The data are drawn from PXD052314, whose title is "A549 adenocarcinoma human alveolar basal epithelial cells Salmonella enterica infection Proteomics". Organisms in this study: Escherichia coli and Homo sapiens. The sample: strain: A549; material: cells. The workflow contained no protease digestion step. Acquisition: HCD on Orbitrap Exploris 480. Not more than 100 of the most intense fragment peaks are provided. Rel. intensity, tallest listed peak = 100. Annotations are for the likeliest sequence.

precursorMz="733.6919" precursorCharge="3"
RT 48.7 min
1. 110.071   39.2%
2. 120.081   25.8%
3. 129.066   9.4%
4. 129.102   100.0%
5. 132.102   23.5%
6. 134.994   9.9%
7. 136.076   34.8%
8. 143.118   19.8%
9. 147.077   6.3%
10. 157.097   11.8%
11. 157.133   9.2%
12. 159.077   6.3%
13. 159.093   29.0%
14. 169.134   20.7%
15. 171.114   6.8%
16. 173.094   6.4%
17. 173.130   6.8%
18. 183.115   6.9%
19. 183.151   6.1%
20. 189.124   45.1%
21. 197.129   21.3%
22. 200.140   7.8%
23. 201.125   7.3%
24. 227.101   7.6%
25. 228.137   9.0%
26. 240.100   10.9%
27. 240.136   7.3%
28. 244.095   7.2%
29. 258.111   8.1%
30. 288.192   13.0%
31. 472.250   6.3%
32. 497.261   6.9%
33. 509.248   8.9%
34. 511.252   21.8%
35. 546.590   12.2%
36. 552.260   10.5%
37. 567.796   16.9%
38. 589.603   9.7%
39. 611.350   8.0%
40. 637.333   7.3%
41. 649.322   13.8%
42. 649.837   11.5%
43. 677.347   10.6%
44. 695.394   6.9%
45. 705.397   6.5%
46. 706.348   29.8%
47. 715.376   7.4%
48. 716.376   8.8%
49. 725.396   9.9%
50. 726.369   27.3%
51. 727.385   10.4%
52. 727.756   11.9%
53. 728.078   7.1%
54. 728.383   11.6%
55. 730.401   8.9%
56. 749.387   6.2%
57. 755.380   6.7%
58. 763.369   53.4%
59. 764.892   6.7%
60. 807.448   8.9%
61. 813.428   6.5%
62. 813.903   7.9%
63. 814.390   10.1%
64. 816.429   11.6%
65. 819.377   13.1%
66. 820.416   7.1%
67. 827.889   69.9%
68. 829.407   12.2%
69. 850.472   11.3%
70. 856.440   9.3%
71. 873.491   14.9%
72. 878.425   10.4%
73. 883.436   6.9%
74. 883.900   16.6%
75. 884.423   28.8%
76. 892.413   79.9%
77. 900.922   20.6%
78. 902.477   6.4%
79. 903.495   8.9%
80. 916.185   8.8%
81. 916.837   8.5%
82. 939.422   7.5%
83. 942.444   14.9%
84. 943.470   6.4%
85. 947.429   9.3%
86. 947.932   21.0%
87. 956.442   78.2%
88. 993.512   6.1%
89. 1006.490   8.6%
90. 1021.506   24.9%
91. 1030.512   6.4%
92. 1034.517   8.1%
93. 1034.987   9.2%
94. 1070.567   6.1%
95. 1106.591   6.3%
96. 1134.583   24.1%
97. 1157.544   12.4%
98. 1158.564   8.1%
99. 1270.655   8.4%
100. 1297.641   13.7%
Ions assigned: 132.102 is y1 +L | 189.124 is y2 +G | 288.192 is y3 +V | 726.369 is b6 | 1021.506 is b9 +SAH | 511.252 is b9²⁺ | 1134.583 is b10 +L | 567.796 is b10²⁺ | 1297.641 is b11 +Y | 649.322 is b11²⁺ | 706.348 is b12²⁺ +N | 763.369 is b13²⁺ +N | 827.889 is b14²⁺ +E | 892.413 is b15²⁺ +E | 956.442 is b16²⁺ +Q | 171.114 is y2-H2O | 819.377 is b14-NH3²⁺ | 883.900 is b15-NH3²⁺ | 947.429 is b16-H2O²⁺ | 947.932 is b16-NH3²⁺ | 1106.591 is a10 | 129.102 is internal VG-CO | 157.097 is internal VG | 159.077 is internal SA | 200.140 is internal QV-CO | 228.137 is internal QV | 240.100 is internal EQ-H2O | 244.095 is internal NE | 258.111 is internal EQ | 110.071 is imm(H) | 120.081 is imm(F) | 136.076 is imm(Y)
What it could be:
1) GFRHIDSAHLYNNEEQVGL	very strong
Modifications: none
Elemental formula: C96H143N29O31
Matched intensity: 56%
Bonds covered: 11 of 18
Order taken from the database: G1-D6, S7-H9